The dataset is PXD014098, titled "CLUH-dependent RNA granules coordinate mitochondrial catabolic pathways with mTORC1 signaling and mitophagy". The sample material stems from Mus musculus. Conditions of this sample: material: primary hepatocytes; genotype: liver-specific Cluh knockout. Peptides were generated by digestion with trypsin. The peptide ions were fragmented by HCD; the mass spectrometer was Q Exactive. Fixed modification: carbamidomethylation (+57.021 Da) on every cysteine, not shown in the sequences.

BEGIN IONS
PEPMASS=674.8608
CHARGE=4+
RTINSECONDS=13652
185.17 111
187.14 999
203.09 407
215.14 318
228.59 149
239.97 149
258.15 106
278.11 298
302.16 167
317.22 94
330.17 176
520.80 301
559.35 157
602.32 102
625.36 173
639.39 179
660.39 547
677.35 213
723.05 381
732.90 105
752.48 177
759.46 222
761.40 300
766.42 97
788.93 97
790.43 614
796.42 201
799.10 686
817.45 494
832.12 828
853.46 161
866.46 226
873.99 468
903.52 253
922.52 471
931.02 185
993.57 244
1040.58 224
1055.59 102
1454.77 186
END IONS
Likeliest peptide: AMVLDLRAFYAELYHIISSNLEK (high, 90%)
Mass error: +3.6 ppm | Matched intensity: 43% | Cleavages seen: 9 of 22 | Protein's organism: Mus musculus | Observed mass: 2695.414 Da | Order not fixed by the main ion series: A1-M2, L6-L13, S18-K23
Fragment annotation: 203.09 -> b2, 258.15 -> y2-H2O, 302.16 -> b3, 330.17 -> y6-H2O++, 520.80 -> y9++, 602.32 -> y10++, 677.35 -> y6, 723.05 -> y18+++, 761.40 -> y19+++, 790.43 -> y7, 799.10 -> y20+++, 832.12 -> y21+++, 853.46 -> b8-NH3, 903.52 -> y8, 1040.58 -> y9